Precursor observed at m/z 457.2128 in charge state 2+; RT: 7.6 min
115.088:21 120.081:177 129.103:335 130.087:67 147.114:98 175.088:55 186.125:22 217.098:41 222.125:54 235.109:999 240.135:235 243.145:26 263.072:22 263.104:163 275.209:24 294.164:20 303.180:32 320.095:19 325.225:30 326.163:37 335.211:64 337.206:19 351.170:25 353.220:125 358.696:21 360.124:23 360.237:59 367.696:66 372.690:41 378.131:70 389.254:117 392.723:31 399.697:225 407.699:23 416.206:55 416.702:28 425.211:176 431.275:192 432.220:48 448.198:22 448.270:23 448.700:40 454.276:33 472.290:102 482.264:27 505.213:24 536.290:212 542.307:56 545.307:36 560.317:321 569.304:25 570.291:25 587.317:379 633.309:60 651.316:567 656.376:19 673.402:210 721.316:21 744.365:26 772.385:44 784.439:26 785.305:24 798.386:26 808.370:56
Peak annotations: 235.109 = a2; 651.316 = y6; 587.317 = y6-CH4SO; 129.103 = y1-H2O; 399.697 = y7++; 536.290 = y5; 120.081 = immonium F; 425.211 = precursor-CH4SO++; 263.104 = b2; 389.254 = y4; 472.290 = y5-CH4SO; 147.114 = y1; 378.131 = b3; 130.087 = y1-NH3; 367.696 = y7-CH4SO++; 633.309 = y6-H2O; 448.700 = precursor-NH3++; 326.163 = y6++; 243.145 = GGK internal; 798.386 = y7; 275.209 = y2; 360.124 = b3-H2O; 186.125 = GK internal; 263.072 = DM(ox) internal; 294.164 = y6-CH4SO++; 320.095 = DM(ox)G internal
Proposed peptide: DFDM(ox)GGKK, 99%
Chemical formula: C38H60N10O14S
Theoretical neutral mass: 912.4011 Da
Mass error: +10.9 ppm
Share of listed intensity explained: 65%
Bond coverage: 6 of 7
Observed mass: 912.411 Da

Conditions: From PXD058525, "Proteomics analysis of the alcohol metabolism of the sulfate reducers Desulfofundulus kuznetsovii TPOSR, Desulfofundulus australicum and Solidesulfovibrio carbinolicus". Recorded for this sample: material: cells; genotype: wild type; treatment: electron donor: methanol; dose: 20 mM; medium: sulfate basal medium with cobalt and vitamin B12; time: mid-exponential phase. Enzyme used for proteolysis: trypsin. Fragmentation was carried out by HCD, with Orbitrap Exploris 480 as the instrument.